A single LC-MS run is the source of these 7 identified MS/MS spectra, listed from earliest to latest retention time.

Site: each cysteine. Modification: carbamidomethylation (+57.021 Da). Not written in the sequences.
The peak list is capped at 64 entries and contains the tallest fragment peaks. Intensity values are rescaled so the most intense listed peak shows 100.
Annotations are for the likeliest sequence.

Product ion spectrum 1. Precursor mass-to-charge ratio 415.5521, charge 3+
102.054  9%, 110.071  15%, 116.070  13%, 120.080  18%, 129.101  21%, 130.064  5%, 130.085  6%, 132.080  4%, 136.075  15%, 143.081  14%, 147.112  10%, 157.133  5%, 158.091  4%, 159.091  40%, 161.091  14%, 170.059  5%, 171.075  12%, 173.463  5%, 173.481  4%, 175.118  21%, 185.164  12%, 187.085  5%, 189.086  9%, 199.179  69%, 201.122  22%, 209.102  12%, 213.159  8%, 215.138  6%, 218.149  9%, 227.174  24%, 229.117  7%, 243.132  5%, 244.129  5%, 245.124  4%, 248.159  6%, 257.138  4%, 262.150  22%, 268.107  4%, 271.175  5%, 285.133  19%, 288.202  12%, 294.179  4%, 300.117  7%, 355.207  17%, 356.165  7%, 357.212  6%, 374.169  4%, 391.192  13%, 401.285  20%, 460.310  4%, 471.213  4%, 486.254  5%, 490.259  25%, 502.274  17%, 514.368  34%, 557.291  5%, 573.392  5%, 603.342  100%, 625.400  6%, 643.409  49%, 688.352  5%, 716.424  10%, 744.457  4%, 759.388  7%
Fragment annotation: y1 = 147.112, y2 = 218.149, y3 = 355.207, y4 = 502.274, y5 = 688.352, y6 = 759.388, b2 = 244.129, b3 = 357.212, b4 = 486.254, b5 = 557.291, y1-H2O = 129.101, y1-NH3 = 130.085, y2-NH3 = 201.122, int(WFH) = 471.213, immonium E = 102.054, immonium H = 110.071, immonium F = 120.080, immonium W = 159.091
First choice: KDLEAWFHAK [very high, 99%]
Backbone bonds with an ion: 8 of 9 | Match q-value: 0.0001 | Protein match: Type I cytoskeletal 13-like protein (ROHU_035635, A0A498LA53) | Position in protein: 266-275 | Protein's organism: Labeo rohita | Neutral mass: 1243.634 Da

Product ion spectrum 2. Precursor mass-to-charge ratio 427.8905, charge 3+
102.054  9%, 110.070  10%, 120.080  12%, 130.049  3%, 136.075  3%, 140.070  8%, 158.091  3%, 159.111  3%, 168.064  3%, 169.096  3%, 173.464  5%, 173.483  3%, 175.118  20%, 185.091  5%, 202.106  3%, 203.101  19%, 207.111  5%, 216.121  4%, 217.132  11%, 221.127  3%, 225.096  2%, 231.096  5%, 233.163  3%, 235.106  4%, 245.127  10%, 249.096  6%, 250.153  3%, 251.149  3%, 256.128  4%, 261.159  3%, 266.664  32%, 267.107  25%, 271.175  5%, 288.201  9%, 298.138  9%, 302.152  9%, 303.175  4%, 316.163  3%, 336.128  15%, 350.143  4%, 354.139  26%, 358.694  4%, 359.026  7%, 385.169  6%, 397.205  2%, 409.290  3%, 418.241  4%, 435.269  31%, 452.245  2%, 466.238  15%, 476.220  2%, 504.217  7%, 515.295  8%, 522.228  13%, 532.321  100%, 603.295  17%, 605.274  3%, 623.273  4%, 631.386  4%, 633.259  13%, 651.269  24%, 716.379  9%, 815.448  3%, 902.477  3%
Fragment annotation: y1 = 175.118, y2 = 288.201, y3 = 435.269, y4 = 532.321, y4++ = 266.664, y5 = 631.386, b2 = 267.107, b3 = 354.139, b5 = 522.228, b6 = 651.269, y1-NH3 = 158.091, y2-NH3 = 271.175, y3-NH3 = 418.241, y4-NH3 = 515.295, b2-H2O = 249.096, b3-H2O = 336.128, b5-H2O = 504.217, b6-H2O = 633.259, a1 = 102.054, a6 = 623.273, int(PA) = 169.096, int(SP) = 185.091, int(PF-CO) = 217.132, int(HS) = 225.096, int(FL-CO) = 233.163, int(PF) = 245.127, int(SPA) = 256.128, int(FL) = 261.159, int(PAE) = 298.138, int(SPAE) = 385.169, int(PAEV) = 397.205, immonium H = 110.070, immonium F = 120.080
First choice: EHSPAEVPFLR [very high, 99%]
Backbone bonds with an ion: 8 of 10 | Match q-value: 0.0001 | Protein match: Cadherin-17-like protein (ROHU_005002, A0A498NEK9) | Position in protein: 98-108 | Protein's organism: Labeo rohita | Neutral mass: 1280.650 Da
Apparently also in the isolation window: TEFSVLHYAGR, 3+, precursor 427.22. Ions: b2 = 231.096, y3 = 303.175, y4 = 466.238, y5 = 603.295, y6 = 716.379, y7 = 815.448, y8 = 902.477

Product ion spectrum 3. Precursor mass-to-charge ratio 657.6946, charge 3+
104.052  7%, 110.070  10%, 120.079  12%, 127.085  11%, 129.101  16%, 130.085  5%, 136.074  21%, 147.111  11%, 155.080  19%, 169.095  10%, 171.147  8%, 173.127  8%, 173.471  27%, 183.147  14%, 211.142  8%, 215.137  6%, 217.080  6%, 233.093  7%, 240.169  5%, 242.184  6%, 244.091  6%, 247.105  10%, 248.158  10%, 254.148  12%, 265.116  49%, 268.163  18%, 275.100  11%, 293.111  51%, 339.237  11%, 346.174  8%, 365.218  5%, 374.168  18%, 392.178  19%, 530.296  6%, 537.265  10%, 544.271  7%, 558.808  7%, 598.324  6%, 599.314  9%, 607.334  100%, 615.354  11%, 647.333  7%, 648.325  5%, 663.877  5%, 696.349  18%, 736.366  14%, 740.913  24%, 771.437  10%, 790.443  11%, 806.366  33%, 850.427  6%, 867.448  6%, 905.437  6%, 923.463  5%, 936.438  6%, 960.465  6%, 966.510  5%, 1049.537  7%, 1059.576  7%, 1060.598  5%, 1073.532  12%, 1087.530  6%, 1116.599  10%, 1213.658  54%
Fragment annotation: y1 = 147.111, y2 = 248.158, y5 = 599.314, y6 = 736.366, y9 = 1059.576, y9++ = 530.296, y10 = 1116.599, y10++ = 558.808, y11 = 1213.658, y11++ = 607.334, y12++ = 663.877, y14++ = 740.913, y15++ = 790.443, b2 = 293.111, b3 = 392.178, y1-H2O = 129.101, y1-NH3 = 130.085, y11-H2O++ = 598.324, b2-H2O = 275.100, b3-H2O = 374.168, a2 = 265.116, int(GP-CO) = 127.085, int(GP) = 155.080, int(PL-CO) = 183.147, int(PL) = 211.142, int(VGP) = 254.148, int(GPL) = 268.163, int(GPLP) = 365.218, int(PGPLLH) = 615.354, immonium H = 110.070, immonium Y = 136.074
First choice: EYVVGPLPGPLLHHDVTK [very high, 99%]
Backbone bonds with an ion: 11 of 17 | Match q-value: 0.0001 | Protein match: Amine oxidase (ROHU_015415, A0A498NNS7) | Position in protein: 97-114 | Protein's organism: Labeo rohita | Neutral mass: 1970.062 Da

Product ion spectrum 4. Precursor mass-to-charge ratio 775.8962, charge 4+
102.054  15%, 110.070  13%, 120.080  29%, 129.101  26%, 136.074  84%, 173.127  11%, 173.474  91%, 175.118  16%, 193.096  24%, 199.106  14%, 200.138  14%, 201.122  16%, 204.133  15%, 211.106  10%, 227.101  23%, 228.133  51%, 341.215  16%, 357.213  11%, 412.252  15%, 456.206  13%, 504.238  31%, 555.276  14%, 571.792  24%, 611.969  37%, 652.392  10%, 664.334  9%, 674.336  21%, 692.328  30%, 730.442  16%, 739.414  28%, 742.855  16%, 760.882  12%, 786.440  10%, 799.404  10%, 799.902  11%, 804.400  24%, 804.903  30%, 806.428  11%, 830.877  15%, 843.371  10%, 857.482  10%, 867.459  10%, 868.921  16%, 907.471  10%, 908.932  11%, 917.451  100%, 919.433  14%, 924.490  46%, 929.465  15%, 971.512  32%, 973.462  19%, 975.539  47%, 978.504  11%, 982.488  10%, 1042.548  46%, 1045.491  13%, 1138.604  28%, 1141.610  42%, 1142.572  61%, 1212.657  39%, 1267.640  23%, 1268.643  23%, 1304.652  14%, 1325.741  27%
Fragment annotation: y2 = 204.133, y6 = 504.238, y8 = 674.336, y14 = 1142.572, y14++ = 571.792, y18++ = 760.882, y19++ = 804.400, y20++ = 868.921, y21++ = 917.451, y21+++ = 611.969, b9 = 975.539, b10 = 1138.604, b11 = 1267.640, y1-H2O = 129.101, y21-NH3++ = 908.932, y22-NH3++ = 973.462, int(AVG) = 228.133, int(PESAA) = 456.206, int(PESAAV) = 555.276, immonium E = 102.054, immonium H = 110.070, immonium F = 120.080, immonium Y = 136.074, y19++ isotope = 804.903, b11 isotope = 1268.643
First choice: KLFTLDSLGYEPESAAVHPGGGTVAVGGADGK [high, 90%]
Backbone bonds with an ion: 10 of 31 | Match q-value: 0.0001 | Protein match: WD repeat-containing 1 (ROHU_006830, A0A498MPH1) | Position in protein: 32-63 | Protein's organism: Labeo rohita | Neutral mass: 3099.556 Da

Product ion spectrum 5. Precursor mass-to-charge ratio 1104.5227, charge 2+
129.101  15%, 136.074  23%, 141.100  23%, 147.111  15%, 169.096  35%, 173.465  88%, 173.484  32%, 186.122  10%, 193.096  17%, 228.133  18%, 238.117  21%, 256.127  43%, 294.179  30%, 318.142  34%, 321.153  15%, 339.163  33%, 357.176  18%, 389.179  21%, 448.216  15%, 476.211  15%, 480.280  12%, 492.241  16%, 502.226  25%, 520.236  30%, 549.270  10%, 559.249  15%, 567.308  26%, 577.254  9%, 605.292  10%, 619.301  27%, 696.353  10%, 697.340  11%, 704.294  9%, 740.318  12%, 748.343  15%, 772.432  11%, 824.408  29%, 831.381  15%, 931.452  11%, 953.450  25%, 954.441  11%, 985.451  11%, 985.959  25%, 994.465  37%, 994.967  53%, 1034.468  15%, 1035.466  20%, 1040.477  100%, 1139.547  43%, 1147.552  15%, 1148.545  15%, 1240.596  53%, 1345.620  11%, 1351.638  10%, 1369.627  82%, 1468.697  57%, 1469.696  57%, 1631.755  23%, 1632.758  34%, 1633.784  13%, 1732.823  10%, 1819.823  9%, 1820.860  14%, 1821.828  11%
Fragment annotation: y1 = 147.111, y2 = 294.179, y4 = 480.280, y5 = 567.308, y6 = 696.353, y8 = 824.408, y9 = 953.450, y10 = 1040.477, y11 = 1139.547, y12 = 1240.596, y13 = 1369.627, y14 = 1468.697, y15 = 1631.755, y16 = 1732.823, y17 = 1819.823, y19++ = 994.465, b3 = 318.142, b4 = 389.179, b5 = 476.211, b6 = 577.254, b7 = 740.318, y1-H2O = 129.101, y13-H2O = 1351.638, y19-NH3++ = 985.959, b6-H2O = 559.249, a2 = 193.096, a5 = 448.216, int(PA-CO) = 141.100, int(PA) = 169.096, int(PAS-H2O) = 238.117, int(PAS) = 256.127, int(PAST) = 357.176, int(PASTY) = 520.236, int(PASTYV) = 619.301, immonium Y = 136.074, y19++ isotope = 994.967, y14 isotope = 1469.696, y15 isotope = 1632.758
First choice: GYPASTYVETVSEGAESSVFK [very high, 99%]
Backbone bonds with an ion: 17 of 20 | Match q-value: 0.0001 | Neutral mass: 2207.031 Da

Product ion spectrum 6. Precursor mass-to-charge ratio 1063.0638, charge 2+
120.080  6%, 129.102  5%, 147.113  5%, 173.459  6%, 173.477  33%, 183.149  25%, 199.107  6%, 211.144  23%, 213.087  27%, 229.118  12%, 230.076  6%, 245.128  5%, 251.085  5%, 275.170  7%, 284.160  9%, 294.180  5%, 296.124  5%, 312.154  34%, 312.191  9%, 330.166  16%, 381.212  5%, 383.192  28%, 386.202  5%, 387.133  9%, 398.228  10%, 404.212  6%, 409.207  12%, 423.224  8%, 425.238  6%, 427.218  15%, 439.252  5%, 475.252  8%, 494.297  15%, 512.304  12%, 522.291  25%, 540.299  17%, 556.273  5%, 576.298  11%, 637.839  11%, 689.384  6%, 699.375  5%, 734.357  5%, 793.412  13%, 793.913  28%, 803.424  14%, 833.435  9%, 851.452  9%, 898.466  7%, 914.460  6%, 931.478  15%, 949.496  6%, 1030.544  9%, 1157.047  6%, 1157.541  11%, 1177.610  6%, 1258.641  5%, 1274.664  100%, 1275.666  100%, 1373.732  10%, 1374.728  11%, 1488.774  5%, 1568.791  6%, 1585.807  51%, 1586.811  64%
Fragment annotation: y1 = 147.113, y2 = 275.170, y3 = 404.212, y4 = 475.252, y5 = 576.298, y6 = 689.384, y7 = 803.424, y8 = 931.478, y9 = 1030.544, y10 = 1177.610, y11 = 1274.664, y11++ = 637.839, y12 = 1373.732, y13 = 1488.774, y14 = 1585.807, y14++ = 793.412, y16++ = 898.466, b2 = 229.118, b3 = 330.166, b4 = 427.218, b5 = 540.299, b8 = 851.452, y1-H2O = 129.102, y3-H2O = 386.202, y8-NH3 = 914.460, y14-NH3 = 1568.791, b3-H2O = 312.154, b4-H2O = 409.207, b5-H2O = 522.291, b7-H2O = 734.357, b8-H2O = 833.435, a5 = 512.304, int(PL-CO) = 183.149, int(TP) = 199.107, int(PL) = 211.144, int(PD) = 213.087, int(PF) = 245.128, int(TPL-H2O) = 294.180, int(TPL) = 312.191, int(PLPD) = 423.224, int(LPDV) = 425.238, int(PDVPF) = 556.273, immonium F = 120.080, y11 isotope = 1275.666, y12 isotope = 1374.728, y14 isotope = 1586.811
First choice: LDTPLPDVPFVQNLTAEQK [very high, 99%]
Backbone bonds with an ion: 17 of 18 | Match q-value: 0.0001 | Protein match: Cytochrome c oxidase subunit 4 (H4Q32_020057, A0ABQ8LGK2) | Position in protein: 47-65 | Protein's organism: Labeo rohita | Neutral mass: 2124.113 Da

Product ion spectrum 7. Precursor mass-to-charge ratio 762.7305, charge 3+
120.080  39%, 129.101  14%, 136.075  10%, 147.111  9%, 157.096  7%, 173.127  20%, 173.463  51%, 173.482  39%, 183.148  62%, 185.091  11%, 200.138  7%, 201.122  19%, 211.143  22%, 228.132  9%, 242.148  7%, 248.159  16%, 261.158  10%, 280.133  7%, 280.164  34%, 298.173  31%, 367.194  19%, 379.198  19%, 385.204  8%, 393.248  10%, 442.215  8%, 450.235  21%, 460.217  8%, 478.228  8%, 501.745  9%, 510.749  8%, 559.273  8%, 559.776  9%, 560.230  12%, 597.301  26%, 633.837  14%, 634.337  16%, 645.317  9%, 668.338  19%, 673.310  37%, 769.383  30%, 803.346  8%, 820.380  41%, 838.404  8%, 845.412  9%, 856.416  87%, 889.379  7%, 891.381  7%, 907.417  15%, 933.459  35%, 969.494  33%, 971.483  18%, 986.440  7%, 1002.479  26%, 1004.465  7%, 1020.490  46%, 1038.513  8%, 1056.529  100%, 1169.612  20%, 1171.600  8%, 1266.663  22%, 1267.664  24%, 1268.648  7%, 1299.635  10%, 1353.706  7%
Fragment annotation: y1 = 147.111, y2 = 248.159, y3 = 379.198, y4 = 450.235, y5 = 597.301, y6 = 668.338, y7 = 769.383, y8 = 856.416, y9 = 969.494, y10 = 1056.529, y11 = 1169.612, y12 = 1266.663, y12++ = 633.837, y13 = 1353.706, b5 = 560.230, b6 = 673.310, b7 = 820.380, b8 = 933.459, b9 = 1020.490, b9++ = 510.749, b10++ = 559.273, y1-H2O = 129.101, y8-H2O = 838.404, y10-H2O = 1038.513, b7-NH3 = 803.346, b9-H2O = 1002.479, b9-H2O++ = 501.745, a6 = 645.317, int(SP-CO) = 157.096, int(LS-CO) = 173.127, int(PI-CO) = 183.148, int(SP) = 185.091, int(NI-CO) = 200.138, int(LS) = 201.122, int(PI) = 211.143, int(NI) = 228.132, int(IF) = 261.158, int(LSP-H2O) = 280.164, int(LSP) = 298.173, int(SPIS) = 385.204, immonium F = 120.080, b10++ isotope = 559.776, y12++ isotope = 634.337, y12 isotope = 1267.664
First choice: SDDKNIFLSPISISTAFAMTK [very high, 99%]
Backbone bonds with an ion: 16 of 20 | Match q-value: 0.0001 | Neutral mass: 2285.170 Da

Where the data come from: The sample was taken from Labeo rohita. Proteomic comparison of intestine tissue of Labeo rohita (rohu) infected with Aeromonas hydrophila versus PBS-injected controls, sampled 48 hours after challenge. Label-free discovery proteomics on four pooled samples per group, with targeted SRM validation. Conditions of this sample: material: intestine tissue; treatment: vehicle (PBS injection); time: 48 hours post infection. The protease here was trypsin. The instrument was Orbitrap Fusion, and the fragmentation method was HCD.